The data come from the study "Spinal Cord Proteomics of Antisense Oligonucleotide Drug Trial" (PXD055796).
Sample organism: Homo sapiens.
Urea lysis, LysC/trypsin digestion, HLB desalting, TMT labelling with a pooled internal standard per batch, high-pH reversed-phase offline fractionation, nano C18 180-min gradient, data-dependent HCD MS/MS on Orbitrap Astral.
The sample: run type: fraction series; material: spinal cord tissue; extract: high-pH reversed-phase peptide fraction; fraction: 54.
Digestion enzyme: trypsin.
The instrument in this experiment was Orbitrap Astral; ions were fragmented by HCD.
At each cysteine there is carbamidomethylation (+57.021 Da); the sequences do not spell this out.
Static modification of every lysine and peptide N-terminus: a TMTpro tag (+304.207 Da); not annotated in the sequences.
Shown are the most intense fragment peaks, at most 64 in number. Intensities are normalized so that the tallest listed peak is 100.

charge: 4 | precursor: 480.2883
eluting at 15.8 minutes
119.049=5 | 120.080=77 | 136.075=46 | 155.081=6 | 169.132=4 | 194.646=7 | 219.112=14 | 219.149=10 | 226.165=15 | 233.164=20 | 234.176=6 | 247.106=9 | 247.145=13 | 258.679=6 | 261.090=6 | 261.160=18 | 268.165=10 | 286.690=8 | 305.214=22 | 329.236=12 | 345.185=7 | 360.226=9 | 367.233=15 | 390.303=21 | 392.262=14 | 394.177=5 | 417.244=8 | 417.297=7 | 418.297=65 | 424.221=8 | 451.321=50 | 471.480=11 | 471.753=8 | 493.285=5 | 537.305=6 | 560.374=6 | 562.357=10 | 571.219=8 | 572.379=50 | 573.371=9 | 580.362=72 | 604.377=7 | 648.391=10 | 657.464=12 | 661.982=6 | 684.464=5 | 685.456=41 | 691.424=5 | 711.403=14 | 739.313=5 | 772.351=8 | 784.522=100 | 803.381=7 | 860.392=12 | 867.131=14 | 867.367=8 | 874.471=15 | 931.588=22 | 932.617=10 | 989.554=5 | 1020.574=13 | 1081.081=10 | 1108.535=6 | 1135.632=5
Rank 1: LPGLVFLYMEK - 99%
PTMs: only the fixed ones; Elemental formula: C80[13C]14H150N14[15N]4O21S; Monoisotopic mass: 1917.1295 Da; Mass error: -2.8 ppm; Explained intensity: 71%; Bonds covered: 9 of 10; Organism: Homo sapiens; Order not fixed by the main ion series: P2-G3
Peak annotations: {"784.522": "b5", "120.080": "imm F", "580.362": "y2", "418.297": "b1", "572.379": "b3", "451.321": "y1", "136.075": "imm Y", "685.456": "b4", "931.588": "b6", "305.214": "intact tag", "390.303": "a1", "233.164": "FL-CO internal", "261.160": "FL internal", "874.471": "y4", "367.233": "PGLV internal", "226.165": "y1²⁺", "711.403": "y3", "247.145": "VF internal", "657.464": "a4", "562.357": "y2-H2O", "268.165": "PGL internal", "219.149": "VF-CO internal", "360.226": "LVF internal", "424.221": "FLY internal", "155.081": "PG internal", "261.090": "ME internal"}